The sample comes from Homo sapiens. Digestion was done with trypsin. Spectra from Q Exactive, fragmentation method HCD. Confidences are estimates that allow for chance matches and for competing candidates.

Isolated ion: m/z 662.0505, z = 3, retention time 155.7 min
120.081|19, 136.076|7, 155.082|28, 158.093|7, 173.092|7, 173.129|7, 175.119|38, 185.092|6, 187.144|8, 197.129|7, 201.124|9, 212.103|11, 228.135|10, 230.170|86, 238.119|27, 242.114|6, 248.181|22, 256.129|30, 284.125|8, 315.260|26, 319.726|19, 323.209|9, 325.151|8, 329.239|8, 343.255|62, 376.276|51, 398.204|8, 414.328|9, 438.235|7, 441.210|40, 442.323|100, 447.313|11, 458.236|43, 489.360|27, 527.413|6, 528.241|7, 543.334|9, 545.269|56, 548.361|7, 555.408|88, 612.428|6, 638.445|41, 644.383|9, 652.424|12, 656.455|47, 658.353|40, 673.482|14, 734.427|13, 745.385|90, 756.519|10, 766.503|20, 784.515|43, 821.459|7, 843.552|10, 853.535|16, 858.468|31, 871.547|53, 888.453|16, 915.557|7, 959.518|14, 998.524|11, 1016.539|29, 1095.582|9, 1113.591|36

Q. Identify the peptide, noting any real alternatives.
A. {"[+229.1629]-IVLTQSPGTLSLSPGER": "near certain"}

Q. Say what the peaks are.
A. 155.082 is int(PG); 158.093 is y1-NH3; 173.129 is int(LS-CO); 175.119 is y1; 185.092 is int(SP); 201.124 is int(LS); 230.170 is intact tag; 238.119 is int(PGT-H2O); 242.114 is int(SPG); 256.129 is int(PGT); 284.125 is int(PGE); 315.260 is a1; 343.255 is b1; 414.328 is a2; 441.210 is y4-NH3; 442.323 is b2; 458.236 is y4; 527.413 is a3; 528.241 is y5-NH3; 545.269 is y5; 555.408 is b3; 638.445 is b4-H2O; 656.455 is b4; 658.353 is y6; 745.385 is y7; 756.519 is a5; 766.503 is b5-H2O; 784.515 is b5; 843.552 is a6; 853.535 is b6-H2O; 858.468 is y8; 871.547 is b6; 959.518 is y9; 998.524 is y10-H2O; 1016.539 is y10; 1095.582 is y11-H2O; 1113.591 is y11

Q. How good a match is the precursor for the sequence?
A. The mass error is +4.7 ppm, as the calculated m/z is 662.0474.

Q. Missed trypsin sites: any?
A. There are none.

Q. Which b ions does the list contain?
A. b1, b2, b3, b4, b5 and b6.